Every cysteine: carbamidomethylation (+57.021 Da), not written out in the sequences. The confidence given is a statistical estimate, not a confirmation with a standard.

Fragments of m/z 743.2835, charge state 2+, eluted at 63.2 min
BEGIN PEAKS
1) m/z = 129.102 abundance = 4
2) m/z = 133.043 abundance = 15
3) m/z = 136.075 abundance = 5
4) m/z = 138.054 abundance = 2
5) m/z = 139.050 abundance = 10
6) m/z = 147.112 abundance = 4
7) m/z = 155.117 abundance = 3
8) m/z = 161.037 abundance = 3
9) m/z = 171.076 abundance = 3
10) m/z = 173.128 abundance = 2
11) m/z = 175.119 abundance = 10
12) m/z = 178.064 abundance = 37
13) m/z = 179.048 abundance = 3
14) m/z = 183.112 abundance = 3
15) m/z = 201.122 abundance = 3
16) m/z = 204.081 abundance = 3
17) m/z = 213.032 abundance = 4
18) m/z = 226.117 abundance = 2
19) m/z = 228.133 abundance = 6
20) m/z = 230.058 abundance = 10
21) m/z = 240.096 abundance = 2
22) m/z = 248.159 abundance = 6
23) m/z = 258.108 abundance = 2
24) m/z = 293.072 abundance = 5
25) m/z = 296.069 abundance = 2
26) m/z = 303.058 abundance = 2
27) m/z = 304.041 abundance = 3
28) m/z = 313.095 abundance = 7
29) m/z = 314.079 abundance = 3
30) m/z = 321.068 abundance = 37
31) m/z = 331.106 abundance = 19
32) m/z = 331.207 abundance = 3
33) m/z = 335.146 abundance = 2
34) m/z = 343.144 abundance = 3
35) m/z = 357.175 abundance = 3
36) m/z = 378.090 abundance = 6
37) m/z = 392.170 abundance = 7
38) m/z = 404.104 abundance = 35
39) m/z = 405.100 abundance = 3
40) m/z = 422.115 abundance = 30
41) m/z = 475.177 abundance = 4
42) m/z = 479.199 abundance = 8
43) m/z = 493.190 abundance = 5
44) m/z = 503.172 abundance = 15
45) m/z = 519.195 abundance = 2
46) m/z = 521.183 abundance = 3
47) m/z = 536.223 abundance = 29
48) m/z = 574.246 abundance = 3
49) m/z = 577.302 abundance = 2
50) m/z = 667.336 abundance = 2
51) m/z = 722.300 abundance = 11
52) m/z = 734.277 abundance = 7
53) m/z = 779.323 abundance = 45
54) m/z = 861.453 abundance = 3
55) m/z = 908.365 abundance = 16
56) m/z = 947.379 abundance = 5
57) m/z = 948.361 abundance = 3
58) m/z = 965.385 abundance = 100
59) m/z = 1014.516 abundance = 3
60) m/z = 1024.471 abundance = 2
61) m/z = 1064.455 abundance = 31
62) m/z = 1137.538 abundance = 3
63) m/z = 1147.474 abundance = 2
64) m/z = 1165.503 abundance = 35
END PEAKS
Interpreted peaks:
175.119  y1 +R
335.146  y2 +C
392.170  y3 +G
479.199  y4 +S
536.223  y5 +G
722.300  y6 +W
779.323  y7 +G
908.365  y8 +E
965.385  y9 +G
1064.455  y10 +V
1165.503  y11 +T
321.068  b2 +CC
422.115  b3 +T
521.183  b4 +V
519.195  y5-NH3
947.379  y9-H2O
948.361  y9-NH3
574.246  y11-H2O²⁺
303.058  b2-H2O
404.104  b3-H2O
503.172  b4-H2O
133.043  a1
293.072  a2
493.190  a4
734.277  precursor-H2O²⁺
173.128  internal TV-CO
183.112  internal TV-H2O
201.122  internal TV
Candidate: CCTVGEGWGSGCR - 99%
Chemical formula: C57H88N20O21S3
Calculated mass: 1484.5595 Da
Precursor mass error: -4.7 ppm
Share of listed intensity explained: 72%
Bond coverage: 11 of 12
Protein's organism: Homo sapiens
Precursor neutral mass: 1484.552 Da

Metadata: The biological material was derived from Homo sapiens. Experimental condition: material: colorectal tissue, microdissected cells (FFPE); clinical group: cancer. These are HCD spectra.